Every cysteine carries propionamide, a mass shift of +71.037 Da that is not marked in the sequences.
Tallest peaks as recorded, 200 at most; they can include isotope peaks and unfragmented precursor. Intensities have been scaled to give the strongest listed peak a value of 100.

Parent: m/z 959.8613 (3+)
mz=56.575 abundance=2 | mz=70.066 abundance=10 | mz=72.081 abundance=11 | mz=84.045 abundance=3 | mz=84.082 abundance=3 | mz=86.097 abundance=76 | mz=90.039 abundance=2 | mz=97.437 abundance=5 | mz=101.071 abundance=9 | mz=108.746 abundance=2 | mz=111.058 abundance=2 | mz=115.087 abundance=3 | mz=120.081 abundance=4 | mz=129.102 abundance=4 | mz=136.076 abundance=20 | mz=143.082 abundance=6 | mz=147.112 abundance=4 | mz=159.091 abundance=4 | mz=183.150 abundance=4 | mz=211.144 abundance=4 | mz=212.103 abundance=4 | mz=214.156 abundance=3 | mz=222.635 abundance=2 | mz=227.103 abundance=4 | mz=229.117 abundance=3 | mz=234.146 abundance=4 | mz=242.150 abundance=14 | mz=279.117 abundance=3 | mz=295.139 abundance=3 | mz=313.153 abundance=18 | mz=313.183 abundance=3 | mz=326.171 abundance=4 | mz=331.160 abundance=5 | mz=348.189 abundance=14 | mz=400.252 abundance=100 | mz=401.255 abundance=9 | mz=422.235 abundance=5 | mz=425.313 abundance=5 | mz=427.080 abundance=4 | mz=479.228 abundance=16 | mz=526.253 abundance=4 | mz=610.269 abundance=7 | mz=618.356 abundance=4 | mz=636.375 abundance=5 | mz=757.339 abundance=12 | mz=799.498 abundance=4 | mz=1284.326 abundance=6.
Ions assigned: 70.066 = imm(P); 72.081 = imm(V); 84.045 = imm(E-H2O); 84.082 = imm(K-NH3); 86.097 = imm(L/I); 101.071 = imm(Q); 115.087 = a2; 120.081 = imm(F); 129.102 = y1-H2O; 136.076 = imm(Y); 143.082 = b2; 147.112 = y1; 183.150 = int. PL-CO; 211.144 = int. PL; 212.103 = b3-H2O; 214.156 = int. LQ-CO; 227.103 = int. PE; 229.117 = int. EV; 234.146 = y2; 242.150 = int. LQ; 279.117 = int. FM; 313.153 = b4-H2O; 326.171 = int. PEV; 331.160 = b4; 348.189 = y3; 425.313 = int. LLVV; 479.228 = y4; 526.253 = int. PEVEA; 610.269 = y5; 636.375 = b7-H2O; 757.339 = y6
Plausible peptides:
#1 AASTPLLPEVEAYLQLLVVIFMMNSK: probable, 90%
Mods: none
Elemental formula: C133H217N29O37S2
Theoretical neutral mass: 2876.5432 Da
Precursor error: +6.6 ppm
Matched intensity: 65%
Backbone bonds with an ion: 8 of 25
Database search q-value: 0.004
From protein: 26S proteasome non-ATPase regulatory subunit 3 (PSMD3, O43242)
Residues: 154-179

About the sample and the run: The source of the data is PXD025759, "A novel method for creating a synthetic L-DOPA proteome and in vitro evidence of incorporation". The sample originates from Homo sapiens. Proof-of-concept study creating L-DOPA-containing peptides by enzymatic tyrosinase conversion of a whole-proteome digest, to support detection of L-DOPA misincorporation into proteins. A pooled digest of untreated SH-SY5Y neuroblastoma cells was analysed unconverted and after tyrosinase conversion at three enzyme-to-peptide ratios. Proteins were proteolysed with trypsin. What were the spectra measured on? Q Exactive.